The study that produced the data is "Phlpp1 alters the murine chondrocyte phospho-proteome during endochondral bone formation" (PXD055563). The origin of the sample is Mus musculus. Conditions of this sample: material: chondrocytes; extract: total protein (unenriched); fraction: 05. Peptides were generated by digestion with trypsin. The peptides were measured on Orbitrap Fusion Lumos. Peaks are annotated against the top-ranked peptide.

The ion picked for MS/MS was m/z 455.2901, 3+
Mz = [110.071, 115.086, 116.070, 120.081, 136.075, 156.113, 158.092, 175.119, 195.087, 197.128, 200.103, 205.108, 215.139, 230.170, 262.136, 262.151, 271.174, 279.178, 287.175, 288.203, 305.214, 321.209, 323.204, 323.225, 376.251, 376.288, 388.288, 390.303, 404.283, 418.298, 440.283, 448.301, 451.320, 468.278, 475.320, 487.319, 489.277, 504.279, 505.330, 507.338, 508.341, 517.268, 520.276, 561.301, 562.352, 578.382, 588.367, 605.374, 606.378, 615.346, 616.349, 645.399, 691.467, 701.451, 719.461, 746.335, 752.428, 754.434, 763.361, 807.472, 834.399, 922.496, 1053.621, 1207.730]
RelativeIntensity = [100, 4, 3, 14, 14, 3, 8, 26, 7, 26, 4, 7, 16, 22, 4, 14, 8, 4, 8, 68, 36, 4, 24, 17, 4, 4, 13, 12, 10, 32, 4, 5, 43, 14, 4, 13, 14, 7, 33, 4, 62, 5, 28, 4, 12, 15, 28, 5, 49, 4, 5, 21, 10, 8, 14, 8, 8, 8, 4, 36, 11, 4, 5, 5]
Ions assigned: {"y1 +K(tmtpro)": 451.320, "y2 +G": 508.341, "y3 +H": 645.399, "y3++": 323.204, "b1 +(tmtpro)-L": 418.298, "b2 +S": 505.330, "b3 +T": 606.378, "b4 +I": 719.461, "b2-H2O": 487.319, "b3-H2O": 588.367, "b4-H2O": 701.451, "a1": 390.303, "a3": 578.382, "a4": 691.467, "HG internal": 195.087, "TI-H2O internal": 197.128, "TI internal": 215.139, "immonium H": 110.071, "intact tag": 305.214}
First choice: (tmtpro)-LSTIHGK(tmtpro)
Match confidence: very strong
Mods: a TMTpro tag on the N-terminus and a TMTpro tag on K7; Calculated mass: 1362.8480 Da; Error: +0.3 ppm; Intensity explained: 54%; Backbone bonds with an ion: 6 of 6; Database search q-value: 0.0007; From protein: Dedicator of cytokinesis protein 7 (Dock7, Q8R1A4); Residues: 1804-1810; Protein's organism: Mus musculus; Measured neutral mass: 1362.848 Da; Stretches of unproven order: none